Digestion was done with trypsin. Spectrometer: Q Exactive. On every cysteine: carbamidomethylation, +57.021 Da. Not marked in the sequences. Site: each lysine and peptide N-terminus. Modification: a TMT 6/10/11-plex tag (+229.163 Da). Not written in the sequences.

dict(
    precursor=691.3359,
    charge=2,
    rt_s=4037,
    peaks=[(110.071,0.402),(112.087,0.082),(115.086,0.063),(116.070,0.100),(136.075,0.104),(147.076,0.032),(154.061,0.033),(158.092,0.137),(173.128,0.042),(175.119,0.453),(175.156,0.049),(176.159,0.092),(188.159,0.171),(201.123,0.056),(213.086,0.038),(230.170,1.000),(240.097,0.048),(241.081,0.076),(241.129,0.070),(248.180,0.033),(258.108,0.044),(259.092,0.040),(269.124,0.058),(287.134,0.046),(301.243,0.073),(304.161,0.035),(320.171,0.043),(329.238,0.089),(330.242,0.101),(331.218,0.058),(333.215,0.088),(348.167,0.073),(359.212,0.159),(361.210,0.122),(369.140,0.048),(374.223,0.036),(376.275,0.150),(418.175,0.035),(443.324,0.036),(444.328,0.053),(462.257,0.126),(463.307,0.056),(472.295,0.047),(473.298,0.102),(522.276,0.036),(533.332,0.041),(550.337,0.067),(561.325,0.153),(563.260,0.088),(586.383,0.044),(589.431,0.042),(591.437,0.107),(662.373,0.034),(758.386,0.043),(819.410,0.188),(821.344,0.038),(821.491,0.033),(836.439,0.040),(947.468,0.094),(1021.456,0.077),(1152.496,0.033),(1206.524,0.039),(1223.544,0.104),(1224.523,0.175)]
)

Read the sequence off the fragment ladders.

Precursor (2+) at m/z 691.3359: neutral mass 1380.657 Da.

y ions: C-terminus first, starting mass water plus a proton (19.018):
y1 175.119: +156.101 = R
y2 304.161: +129.042 = E
y4 563.260: +259.099 = a gap that may be C(+57.02) + V, or M + Q (this step gives no order)
y6 821.344: +258.084 = a gap consistent with E + E
y8 1021.456: +200.112 = a gap that may be L/I + S, or T + V (this step gives no order)
The last y ion falls 360.21 short of MH+, which corresponds to M with the terminal +229.16

b series, read from the N-terminus, beginning at a proton (1.007):
b1 361.210: +360.203 = M with the terminal +229.16
b2 462.257: +101.047 = T
b3 561.325: +99.068 = V
b5 819.410: +258.085 = a gap consistent with E + E
b6 947.468: +128.058 = Q
Step from the last b ion to MH+ less water: 416.19 = a stretch that the mass alone does not identify

b 947.468 plus y 304.161 differs from the neutral mass plus two protons by 131.04 = M

Together the steps give MTV(258.085 Da)QMER, with each open stretch written as its mass.

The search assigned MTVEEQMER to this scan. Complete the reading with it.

258.085 = EE (calculated 258.085)
Its calculated mass is 1380.658 Da, and the precursor gives 1380.657.

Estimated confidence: 99%
Peak identities: imm. R-NH3 = 112.087, y1-NH3 = 158.092, y1 = 175.119, whole tag = 230.170, y2-NH3 = 287.134, y2 = 304.161, a1 = 333.215, b1 = 361.210, y3-NH3 = 418.175, b2 = 462.257, a3 = 533.332, b3 = 561.325, y4 = 563.260, b5 = 819.410, y6 = 821.344, b6 = 947.468, y8 = 1021.456